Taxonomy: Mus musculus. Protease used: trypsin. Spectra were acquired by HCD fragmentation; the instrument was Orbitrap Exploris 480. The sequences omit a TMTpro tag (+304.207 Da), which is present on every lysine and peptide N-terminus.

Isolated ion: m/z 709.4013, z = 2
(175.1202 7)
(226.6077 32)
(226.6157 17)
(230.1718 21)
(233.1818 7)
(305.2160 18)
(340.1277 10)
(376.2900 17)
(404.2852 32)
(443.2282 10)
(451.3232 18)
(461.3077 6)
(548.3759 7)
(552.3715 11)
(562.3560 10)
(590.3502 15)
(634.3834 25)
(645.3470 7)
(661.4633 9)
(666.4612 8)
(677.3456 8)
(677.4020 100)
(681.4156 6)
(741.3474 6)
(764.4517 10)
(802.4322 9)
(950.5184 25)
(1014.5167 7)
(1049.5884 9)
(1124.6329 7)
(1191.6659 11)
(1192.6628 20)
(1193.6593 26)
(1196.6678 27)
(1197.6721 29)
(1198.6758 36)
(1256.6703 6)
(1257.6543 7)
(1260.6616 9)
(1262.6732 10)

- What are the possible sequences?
  VGEM[Oxidation]ETK
How sure: high, 99%

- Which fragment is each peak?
  * 451.32 = y1
* 552.37 = y2
* 681.42 = y3
* 1014.52 = y6
* 404.29 = b1
* 461.31 = b2
* 590.35 = b3
* 764.45 = y4-64
* 950.52 = y6-64
* 802.43 = b5-64
* 376.29 = a1
* 562.36 = a3
* 677.40 = p-64(2+)
* 305.22 = cleaved tag

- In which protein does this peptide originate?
  KH domain-containing RNA-binding protein QKI (Qki, Q9QYS9), residues 2 to 8.

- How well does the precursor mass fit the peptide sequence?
  The m/z calculates to 709.3963, so the error is +7.1 ppm.

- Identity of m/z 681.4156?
  m/z: 681.4156 | Ion: y3 | Description: the last 3 residues (ETK), charge 1+